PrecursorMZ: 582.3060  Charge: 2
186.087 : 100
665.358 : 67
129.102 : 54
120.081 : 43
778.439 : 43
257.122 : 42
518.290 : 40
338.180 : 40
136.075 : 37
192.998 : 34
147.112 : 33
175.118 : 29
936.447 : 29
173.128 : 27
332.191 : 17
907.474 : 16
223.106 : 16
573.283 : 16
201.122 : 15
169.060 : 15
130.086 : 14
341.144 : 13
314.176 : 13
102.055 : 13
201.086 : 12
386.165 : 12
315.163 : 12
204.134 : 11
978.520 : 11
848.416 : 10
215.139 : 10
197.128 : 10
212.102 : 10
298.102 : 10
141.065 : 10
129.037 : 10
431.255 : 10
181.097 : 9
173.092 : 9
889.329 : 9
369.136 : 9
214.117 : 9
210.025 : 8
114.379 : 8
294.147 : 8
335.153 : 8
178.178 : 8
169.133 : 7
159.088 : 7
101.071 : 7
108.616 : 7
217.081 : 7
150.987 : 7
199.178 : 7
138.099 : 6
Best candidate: ANAEIFSVQGK - 99%
Formula: C51H82N14O17 | Mass error: -0.7 ppm | Explained intensity: 57% | Bond coverage: 9 of 10 | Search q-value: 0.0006 | Source protein: Probable malate dehydrogenase 2, mitochondrial (mdhB, Q54D04) | Residues: 124-134 | Species: Dictyostelium discoideum | Observed mass: 1162.597 Da | Residues the ladder does not order: A1-N2
Peak annotations: {"101.071": "imm. Q", "102.055": "imm. E", "120.081": "imm. F", "129.102": "y(1)-18", "130.086": "y(1)-17", "147.112": "y(1)", "169.060": "b(2)-17", "173.092": "internal AE-28", "186.087": "b(2)", "201.086": "internal AE", "204.134": "y(2)", "257.122": "b(3)", "315.163": "y(3)-17", "332.191": "y(3)", "369.136": "b(4)-17", "386.165": "b(4)", "431.255": "y(4)", "518.290": "y(5)", "665.358": "y(6)", "778.439": "y(7)", "907.474": "y(8)", "978.520": "y(9)"}

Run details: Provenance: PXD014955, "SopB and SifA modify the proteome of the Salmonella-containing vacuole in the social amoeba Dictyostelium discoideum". The study's record names Dictyostelium discoideum and Salmonella enterica subsp. enterica serovar Typhimurium str. 14028S. Sample details: fraction: gel slice 4. The peptides come from proteins digested with trypsin. The instrument was Q Exactive, and the fragmentation method was HCD.